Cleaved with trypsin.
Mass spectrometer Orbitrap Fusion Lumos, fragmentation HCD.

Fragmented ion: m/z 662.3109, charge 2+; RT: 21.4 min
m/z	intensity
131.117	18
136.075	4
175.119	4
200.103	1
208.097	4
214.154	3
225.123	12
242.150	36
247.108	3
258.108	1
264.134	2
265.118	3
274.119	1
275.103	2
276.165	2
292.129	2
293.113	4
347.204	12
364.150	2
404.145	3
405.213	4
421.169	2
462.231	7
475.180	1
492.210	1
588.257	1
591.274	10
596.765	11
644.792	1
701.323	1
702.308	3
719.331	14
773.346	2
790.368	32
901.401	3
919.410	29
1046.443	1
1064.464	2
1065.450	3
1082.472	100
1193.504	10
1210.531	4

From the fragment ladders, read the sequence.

Precursor m/z = 662.3109, charge = 2+, neutral mass = 1322.607 Da.

y fragments, read from the C-terminus, starting with one water and one proton (19.018):
y1 175.119: +156.101 = R
y2 276.165: +101.046 = T
y3 347.204: +71.039 = A
y4 462.231: +115.027 = D
y5 591.274: +129.043 = E
y6 719.331: +128.057 = Q
y7 790.368: +71.037 = A
y8 919.410: +129.042 = E
y9 1082.472: +163.062 = Y
y10 1210.531: +128.059 = Q
Taking the last y ion from MH+ leaves 113.08 = L/I

b-ion ladder, read starting at the N-terminus, from a single proton (1.007):
b2 242.150: +241.143 = a gap (could be L/I + Q, in either order)
b3 405.213: +163.063 = Y

Answer: the peptide is IQYEAQEDATR, with calculated mass 1322.610 Da. Caveat: nothing in these steps tells L from I.

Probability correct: 99%
Explained peaks:
| m/z | ion |
|---|---|
| 136.075 | Imm-Y |
| 175.119 | y1+ |
| 200.103 | internal AQ |
| 214.154 | a2+ |
| 225.123 | b2-NH3+ |
| 242.150 | b2+ |
| 258.108 | internal QE |
| 264.134 | internal QY-CO |
| 265.118 | internal YE-CO |
| 275.103 | internal YE-H2O |
| 276.165 | y2+ |
| 292.129 | internal QY |
| 293.113 | internal YE |
| 347.204 | y3+ |
| 364.150 | internal YEA |
| 405.213 | b3+ |
| 421.169 | internal QYE |
| 462.231 | y4+ |
| 492.210 | internal QYEA |
| 591.274 | y5+ |
| 596.765 | y10-H2O++ |
| 701.323 | y6-H2O+ |
| 702.308 | y6-NH3+ |
| 719.331 | y6+ |
| 773.346 | y7-NH3+ |
| 790.368 | y7+ |
| 901.401 | y8-H2O+ |
| 919.410 | y8+ |
| 1064.464 | y9-H2O+ |
| 1065.450 | y9-NH3+ |
| 1082.472 | y9+ |
| 1193.504 | y10-NH3+ |
| 1210.531 | y10+ |